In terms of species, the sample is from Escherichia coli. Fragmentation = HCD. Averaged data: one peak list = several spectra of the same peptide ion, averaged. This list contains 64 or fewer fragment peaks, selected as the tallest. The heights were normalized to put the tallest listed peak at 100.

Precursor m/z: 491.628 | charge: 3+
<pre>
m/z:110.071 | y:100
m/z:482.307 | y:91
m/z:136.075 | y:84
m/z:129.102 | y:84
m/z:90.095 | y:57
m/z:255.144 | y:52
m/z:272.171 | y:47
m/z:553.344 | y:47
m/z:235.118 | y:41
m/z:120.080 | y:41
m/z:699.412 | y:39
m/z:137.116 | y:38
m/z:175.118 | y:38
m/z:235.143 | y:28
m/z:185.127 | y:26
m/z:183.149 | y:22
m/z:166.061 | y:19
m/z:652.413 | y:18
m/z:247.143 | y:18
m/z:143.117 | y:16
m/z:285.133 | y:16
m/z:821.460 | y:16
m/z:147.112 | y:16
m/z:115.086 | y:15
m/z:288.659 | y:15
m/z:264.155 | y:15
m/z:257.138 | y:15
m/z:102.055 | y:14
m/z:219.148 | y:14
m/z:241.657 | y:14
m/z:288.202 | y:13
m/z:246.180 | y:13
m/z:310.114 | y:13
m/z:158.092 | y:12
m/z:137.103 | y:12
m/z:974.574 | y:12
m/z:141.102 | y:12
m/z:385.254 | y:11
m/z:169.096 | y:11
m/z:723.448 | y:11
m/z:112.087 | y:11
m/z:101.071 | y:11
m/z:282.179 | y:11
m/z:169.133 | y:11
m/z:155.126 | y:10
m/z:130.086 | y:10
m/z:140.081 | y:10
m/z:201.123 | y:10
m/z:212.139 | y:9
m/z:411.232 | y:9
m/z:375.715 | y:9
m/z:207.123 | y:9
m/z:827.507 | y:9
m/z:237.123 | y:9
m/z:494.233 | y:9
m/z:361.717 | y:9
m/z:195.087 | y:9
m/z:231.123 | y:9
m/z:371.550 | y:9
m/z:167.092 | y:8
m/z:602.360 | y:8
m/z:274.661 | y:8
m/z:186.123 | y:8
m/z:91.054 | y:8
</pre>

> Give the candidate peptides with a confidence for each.
KKHGDLAAVAPLPR [99%]

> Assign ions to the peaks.
y1 = 175.12, y2 = 272.17, y3 = 385.25, y4 = 482.31, y4²⁺ = 241.66, y5 = 553.34, y6 = 652.41, y7 = 723.45, b2²⁺ = 129.10, b7²⁺ = 375.72, b8 = 821.46, b8²⁺ = 411.23, y1-NH3 = 158.09, y2-NH3 = 255.14, int AP-CO = 141.10, int HG-CO = 167.09, int AP = 169.10, int LA = 185.13, int HG = 195.09, int APL = 282.18, int HGD = 310.11, H immonium = 110.07, R-NH3 immonium = 112.09

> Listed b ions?
b2, b7 and b8.

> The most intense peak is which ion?
The ion H immonium gives the peak at m/z 110.071; it corresponds to the immonium ion of histidine.

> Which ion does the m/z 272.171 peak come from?
m/z 272.171 is labelled y2, which refers to the last 2 residues (PR), charge 1+.

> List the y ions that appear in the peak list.
y1, y2, y3, y4, y5, y6 and y7.